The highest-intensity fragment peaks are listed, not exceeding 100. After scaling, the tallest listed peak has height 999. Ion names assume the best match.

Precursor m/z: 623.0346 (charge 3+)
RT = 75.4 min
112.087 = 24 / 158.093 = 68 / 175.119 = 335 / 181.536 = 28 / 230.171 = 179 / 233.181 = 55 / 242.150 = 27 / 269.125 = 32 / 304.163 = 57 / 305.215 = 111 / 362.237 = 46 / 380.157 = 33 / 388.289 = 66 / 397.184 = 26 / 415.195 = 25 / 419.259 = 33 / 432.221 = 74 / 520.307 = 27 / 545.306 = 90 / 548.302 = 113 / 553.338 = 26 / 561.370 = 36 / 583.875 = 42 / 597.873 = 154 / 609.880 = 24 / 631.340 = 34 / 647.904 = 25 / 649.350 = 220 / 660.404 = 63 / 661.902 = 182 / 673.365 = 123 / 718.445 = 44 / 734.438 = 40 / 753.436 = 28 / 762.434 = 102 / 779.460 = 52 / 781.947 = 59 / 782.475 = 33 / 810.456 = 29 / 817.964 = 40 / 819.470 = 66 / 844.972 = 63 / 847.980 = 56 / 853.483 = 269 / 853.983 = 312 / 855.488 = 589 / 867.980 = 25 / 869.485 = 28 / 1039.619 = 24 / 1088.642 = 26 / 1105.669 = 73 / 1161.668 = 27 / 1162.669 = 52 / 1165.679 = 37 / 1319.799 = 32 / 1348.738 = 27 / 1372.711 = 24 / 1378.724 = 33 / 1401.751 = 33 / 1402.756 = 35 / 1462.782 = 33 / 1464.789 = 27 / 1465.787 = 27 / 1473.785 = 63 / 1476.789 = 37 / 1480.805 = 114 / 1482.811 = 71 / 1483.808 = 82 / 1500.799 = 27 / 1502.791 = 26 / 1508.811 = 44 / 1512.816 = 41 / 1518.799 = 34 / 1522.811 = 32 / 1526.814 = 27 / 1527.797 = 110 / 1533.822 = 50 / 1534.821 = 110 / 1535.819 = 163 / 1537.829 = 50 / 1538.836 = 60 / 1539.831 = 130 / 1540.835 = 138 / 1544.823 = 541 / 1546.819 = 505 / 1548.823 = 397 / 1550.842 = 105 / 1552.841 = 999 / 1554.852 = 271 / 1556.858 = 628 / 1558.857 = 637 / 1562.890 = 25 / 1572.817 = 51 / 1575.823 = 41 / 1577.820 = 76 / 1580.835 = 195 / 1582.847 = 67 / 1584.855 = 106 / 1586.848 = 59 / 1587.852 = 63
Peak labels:
175.119: y1
304.163: y2
432.221: y3
545.306: y4
673.365: y5
1105.669: y6
553.338: y6^2+
609.880: y7^2+
1319.799: y8
660.404: y8^2+
753.436: y10^2+
362.237: b1
419.259: b2
548.302: b3
649.350: b4
762.434: b5
597.873: b6^2+
661.902: b7^2+
718.445: b8^2+
782.475: b9^2+
158.093: y1-NH3
415.195: y3-NH3
1088.642: y6-NH3
631.340: b4-H2O
520.307: a3
734.438: a5
112.087: immonium R-NH3
305.215: whole tag
Matches:
  [+304.2071]-GGETIK[+304.2071]QLQER | very strong, 99%
Calculated monoisotopic mass: 1866.0820 Da
Precursor mass error: -0.0 ppm
Share of listed intensity explained: 20%
Cleavages seen: 10 of 10
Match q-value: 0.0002
Residues whose order the peaks leave open: none

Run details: Sample: Mus musculus. Conditions of this sample: strain: Ts65Dn x B6C3F1 offspring; material: cerebral cortex synaptic fraction; extract: Triton-insoluble synaptic fraction. Peptides were generated by digestion with trypsin. Recorded on Orbitrap Fusion.